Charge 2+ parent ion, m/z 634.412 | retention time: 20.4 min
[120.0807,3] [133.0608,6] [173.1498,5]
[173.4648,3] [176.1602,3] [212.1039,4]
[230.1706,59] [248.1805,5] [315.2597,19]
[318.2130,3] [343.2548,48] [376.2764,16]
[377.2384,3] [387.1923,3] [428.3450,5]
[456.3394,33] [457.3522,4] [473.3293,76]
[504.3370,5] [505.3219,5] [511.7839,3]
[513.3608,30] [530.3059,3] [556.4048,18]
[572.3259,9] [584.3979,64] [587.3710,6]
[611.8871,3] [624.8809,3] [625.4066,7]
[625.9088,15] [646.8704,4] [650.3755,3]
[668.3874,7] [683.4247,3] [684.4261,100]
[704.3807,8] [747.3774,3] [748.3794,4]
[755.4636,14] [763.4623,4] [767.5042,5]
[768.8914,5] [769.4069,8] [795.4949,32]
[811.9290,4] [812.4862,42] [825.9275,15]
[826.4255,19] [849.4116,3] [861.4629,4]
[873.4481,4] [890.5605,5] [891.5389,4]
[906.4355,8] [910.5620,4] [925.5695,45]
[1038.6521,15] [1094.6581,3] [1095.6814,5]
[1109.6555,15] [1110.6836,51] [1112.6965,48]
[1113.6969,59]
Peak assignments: internal PN 212.1039, whole tag 230.1706, a1 315.2597, b1 343.2548, y1 376.2764, a2 428.3450, b2 456.3394, y2 473.3293, b3 513.3608, a4 556.4048, b4 584.3979, y3 587.3710, parent-H2O++ 625.4066, y4 684.4261, y5 755.4636, a6 767.5042, b6 795.4949, y6 812.4862, y7 925.5695
Rank 1: [TMT6plex]-LLGAPNPK[TMT6plex], 0.99
Mods: a TMT 6/10/11-plex tag on the N-terminus and a TMT 6/10/11-plex tag on K8; Molecular formula: C53[13C]8H104N12[15N]2O14; Theoretical neutral mass: 1266.8066 Da; Intensity explained: 61%; Backbone bonds with an ion: 7 of 7; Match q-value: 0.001; Protein: Uncharacterized protein (CHLRE_16g680300v5, A8J3V5); Neutral mass: 1266.809 Da

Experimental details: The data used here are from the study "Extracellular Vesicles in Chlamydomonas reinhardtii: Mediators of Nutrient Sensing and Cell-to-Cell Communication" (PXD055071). Species sampled: Chlamydomonas reinhardtii. Experimental condition: material: extracellular vesicles from culture medium. The enzyme used for digestion was trypsin. The mass spectrometer used was Orbitrap Fusion, with HCD as the fragmentation method.